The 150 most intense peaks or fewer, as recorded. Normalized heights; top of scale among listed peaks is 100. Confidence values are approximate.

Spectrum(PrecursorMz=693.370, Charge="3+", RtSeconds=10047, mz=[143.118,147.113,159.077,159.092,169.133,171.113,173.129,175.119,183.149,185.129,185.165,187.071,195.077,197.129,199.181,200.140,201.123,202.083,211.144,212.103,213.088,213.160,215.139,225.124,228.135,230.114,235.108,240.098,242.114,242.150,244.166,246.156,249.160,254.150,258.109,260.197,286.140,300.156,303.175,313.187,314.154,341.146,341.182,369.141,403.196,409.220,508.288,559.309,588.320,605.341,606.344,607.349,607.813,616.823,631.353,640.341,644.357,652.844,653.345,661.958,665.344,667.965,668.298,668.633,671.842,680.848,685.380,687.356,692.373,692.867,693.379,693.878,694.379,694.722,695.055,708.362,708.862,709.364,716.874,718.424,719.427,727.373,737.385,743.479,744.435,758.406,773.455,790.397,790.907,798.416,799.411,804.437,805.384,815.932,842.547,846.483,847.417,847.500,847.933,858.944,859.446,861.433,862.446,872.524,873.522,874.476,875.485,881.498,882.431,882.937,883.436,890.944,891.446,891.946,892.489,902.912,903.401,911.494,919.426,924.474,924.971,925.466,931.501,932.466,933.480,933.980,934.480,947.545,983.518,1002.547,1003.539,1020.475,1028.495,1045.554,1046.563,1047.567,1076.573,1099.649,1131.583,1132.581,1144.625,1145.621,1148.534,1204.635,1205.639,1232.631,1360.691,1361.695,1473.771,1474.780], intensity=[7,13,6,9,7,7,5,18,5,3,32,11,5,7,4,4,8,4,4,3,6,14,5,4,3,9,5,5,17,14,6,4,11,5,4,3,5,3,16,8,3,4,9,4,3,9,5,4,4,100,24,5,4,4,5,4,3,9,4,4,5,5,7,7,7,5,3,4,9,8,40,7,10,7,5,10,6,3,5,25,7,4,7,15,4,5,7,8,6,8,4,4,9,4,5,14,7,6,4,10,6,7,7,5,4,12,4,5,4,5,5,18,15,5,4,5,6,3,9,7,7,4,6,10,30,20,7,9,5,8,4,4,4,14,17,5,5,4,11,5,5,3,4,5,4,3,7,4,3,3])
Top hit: IVSDRW[+3.9949]IGAETQLPVSFR (prob. 85%); or other (prob. 15%)
Mods: oxidation to kynurenine on W6
Molecular formula: C93H148N26O28
Explained intensity: 45%
Precursor neutral mass: 2077.088 Da
Order taken from the database: I1-V2, S3-I7, S16-F17
Fragment matches: 143.118 = int IG-CO, 159.092 = imm. W, 169.133 = int PV-CO, 171.113 = int IG, 175.119 = y1, 183.149 = int LP-CO, 185.165 = a2, 197.129 = int PV, 211.144 = int LP, 212.103 = int TQ-H2O, 213.160 = b2, 230.114 = int TQ, 235.108 = int SF, 240.098 = int GAE-H2O, 242.150 = int QL, 258.109 = int GAE, 303.175 = y5(2+), 409.220 = y3, 508.288 = y4, 588.320 = y5-NH3, 605.341 = y5, 606.344 = y5 M+1, 607.349 = y5 M+2, 607.813 = b11-H2O(2+), 616.823 = b11(2+), 671.842 = b12-H2O(2+), 680.848 = b12(2+), 718.424 = y6, 719.427 = y6 M+1, 737.385 = b13(2+), 846.483 = y7, 874.476 = b7, 875.485 = b7 M+1, 924.474 = y16-H2O(2+), 924.971 = y16-H2O(2+) M+1, 925.466 = y16-H2O(2+) M+2, 931.501 = b8, 933.480 = y16(2+), 933.980 = y16(2+) M+1, 934.480 = y16(2+) M+2, 1002.547 = b9, 1076.573 = y9, 1131.583 = b10, 1132.581 = b10 M+1, 1204.635 = y11, 1205.639 = y11 M+1, 1232.631 = b11, 1360.691 = b12, 1361.695 = b12 M+1, 1473.771 = b13, 1474.780 = b13 M+1

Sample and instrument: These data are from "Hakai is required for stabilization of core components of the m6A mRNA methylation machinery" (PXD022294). Organism of origin: Drosophila melanogaster. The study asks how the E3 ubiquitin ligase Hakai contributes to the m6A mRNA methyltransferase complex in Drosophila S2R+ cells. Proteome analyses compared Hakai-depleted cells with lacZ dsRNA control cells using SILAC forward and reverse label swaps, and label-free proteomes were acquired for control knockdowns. Conditions of this sample: strain: S2R+; material: cells; genotype: control knockdown (lacZ dsRNA). The proteins were cleaved with trypsin. Peptides were fragmented with HCD and the spectra were recorded on Q Exactive Plus.